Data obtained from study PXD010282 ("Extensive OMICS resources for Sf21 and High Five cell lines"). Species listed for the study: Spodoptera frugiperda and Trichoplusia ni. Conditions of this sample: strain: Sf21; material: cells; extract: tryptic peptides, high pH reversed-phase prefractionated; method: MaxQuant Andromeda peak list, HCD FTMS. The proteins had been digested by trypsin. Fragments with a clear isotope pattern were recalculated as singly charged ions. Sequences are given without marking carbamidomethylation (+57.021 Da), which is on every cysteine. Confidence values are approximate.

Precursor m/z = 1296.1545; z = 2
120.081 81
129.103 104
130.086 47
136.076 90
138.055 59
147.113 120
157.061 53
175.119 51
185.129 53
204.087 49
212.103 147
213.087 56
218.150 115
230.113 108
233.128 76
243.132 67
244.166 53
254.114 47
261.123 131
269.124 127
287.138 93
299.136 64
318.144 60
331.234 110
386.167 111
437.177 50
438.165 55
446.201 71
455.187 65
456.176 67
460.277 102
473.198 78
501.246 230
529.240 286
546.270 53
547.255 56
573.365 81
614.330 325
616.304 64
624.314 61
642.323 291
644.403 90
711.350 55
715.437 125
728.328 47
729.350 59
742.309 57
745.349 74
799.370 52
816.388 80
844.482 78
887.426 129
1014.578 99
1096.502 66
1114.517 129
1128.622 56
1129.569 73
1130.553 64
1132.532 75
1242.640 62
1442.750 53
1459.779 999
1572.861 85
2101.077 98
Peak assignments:
147.113 → y1
218.150 → y2
331.234 → y3
460.277 → y4
573.365 → y5
644.403 → y6
715.437 → y7
844.482 → y8
1014.578 → y10
1128.622 → y11
1459.779 → y14
1572.861 → y15
2101.077 → y21
230.113 → b2
1132.532 → b12
129.103 → y1-18
130.086 → y1-17
1442.750 → y14-17
1129.569 → y23-17^2
212.103 → b2-18
213.087 → b2-17
299.136 → b3-18
386.167 → b4-18
473.198 → b5-18
742.309 → b9-17
1114.517 → b12-18
185.129 → int(AL)
233.128 → int(PY-28)
243.132 → int(LE)
261.123 → int(PY)
269.124 → int(PGGG)
318.144 → int(GPY)
446.201 → int(PYAN)
529.240 → int(PGGGPY)
136.076 → imm. Y
Best hit: QTSSSPGGGPYLPYANGLEAALELAK
Estimated confidence: 99%
Also possible: none
PTMs: none; Molecular formula: C115H179N29O39; Precursor mass error: +1.1 ppm; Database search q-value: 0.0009; Residues the ladder does not order: Q1-T2, P6-Y11, P13-A15, G17-L18